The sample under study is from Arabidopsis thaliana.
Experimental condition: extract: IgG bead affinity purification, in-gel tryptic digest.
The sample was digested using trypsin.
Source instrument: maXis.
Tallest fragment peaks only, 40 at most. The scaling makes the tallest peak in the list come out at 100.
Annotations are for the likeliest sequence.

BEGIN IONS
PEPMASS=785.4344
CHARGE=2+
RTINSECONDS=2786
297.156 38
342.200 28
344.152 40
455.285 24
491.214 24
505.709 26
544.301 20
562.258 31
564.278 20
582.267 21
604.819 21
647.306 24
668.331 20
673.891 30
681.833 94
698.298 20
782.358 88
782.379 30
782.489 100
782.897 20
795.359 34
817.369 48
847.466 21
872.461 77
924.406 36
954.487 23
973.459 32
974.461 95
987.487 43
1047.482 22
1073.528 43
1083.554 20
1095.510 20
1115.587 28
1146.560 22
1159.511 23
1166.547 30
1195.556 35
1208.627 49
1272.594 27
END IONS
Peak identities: y7 872.461; y8 +D 987.487; y9 +K 1115.587; b3 +IEV 342.200; b4 +L 455.285
Peptide: IEVLKDPFPLNER (90%)
Modified residues: none | Molecular formula: C72H116N18O21 | Monoisotopic mass: 1568.8562 Da | Cleavages seen: 4 of 12 | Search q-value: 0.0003 | Observed mass: 1568.854 Da